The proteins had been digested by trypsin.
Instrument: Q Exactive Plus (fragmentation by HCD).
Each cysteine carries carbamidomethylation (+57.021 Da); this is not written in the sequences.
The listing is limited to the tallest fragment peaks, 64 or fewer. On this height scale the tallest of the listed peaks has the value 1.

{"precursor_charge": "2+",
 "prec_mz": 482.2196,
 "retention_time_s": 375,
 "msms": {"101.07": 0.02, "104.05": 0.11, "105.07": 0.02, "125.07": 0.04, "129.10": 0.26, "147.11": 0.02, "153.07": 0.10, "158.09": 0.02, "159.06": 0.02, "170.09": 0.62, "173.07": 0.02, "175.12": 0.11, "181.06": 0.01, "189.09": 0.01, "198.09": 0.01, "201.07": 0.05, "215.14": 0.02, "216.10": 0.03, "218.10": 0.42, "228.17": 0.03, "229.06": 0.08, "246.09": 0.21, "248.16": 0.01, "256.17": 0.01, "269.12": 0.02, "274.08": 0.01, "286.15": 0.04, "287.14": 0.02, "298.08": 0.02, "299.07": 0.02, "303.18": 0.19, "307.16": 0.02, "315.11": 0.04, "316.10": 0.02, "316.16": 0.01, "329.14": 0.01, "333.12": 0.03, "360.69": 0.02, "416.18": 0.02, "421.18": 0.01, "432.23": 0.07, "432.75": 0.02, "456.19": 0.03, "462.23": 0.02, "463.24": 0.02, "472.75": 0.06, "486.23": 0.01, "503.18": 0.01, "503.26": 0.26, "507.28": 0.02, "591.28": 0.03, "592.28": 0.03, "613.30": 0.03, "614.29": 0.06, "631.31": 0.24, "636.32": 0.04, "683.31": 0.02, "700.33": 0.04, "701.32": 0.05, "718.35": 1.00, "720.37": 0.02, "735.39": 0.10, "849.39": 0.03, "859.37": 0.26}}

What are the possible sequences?
NMSQAEQR (prob. 0.99)

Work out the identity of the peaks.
{"175.12": "y1", "303.18": "y2", "503.26": "y4", "631.31": "y5", "316.16": "y5++", "718.35": "y6", "849.39": "y7", "246.09": "b2", "333.12": "b3", "158.09": "y1-NH3", "286.15": "y2-NH3", "486.23": "y4-NH3", "613.30": "y5-H2O", "614.29": "y5-NH3", "307.16": "y5-H2O++", "700.33": "y6-H2O", "701.32": "y6-NH3", "229.06": "b2-NH3", "315.11": "b3-H2O", "316.10": "b3-NH3", "218.10": "a2", "198.09": "internal SQ-H2O", "216.10": "internal SQ", "269.12": "internal SQA-H2O", "287.14": "internal SQA", "329.14": "internal QAE", "101.07": "imm. Q", "104.05": "imm. M"}

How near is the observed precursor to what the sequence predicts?
Expected m/z 482.2193; deviation +0.7 ppm.

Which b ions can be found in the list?
b2 and b3.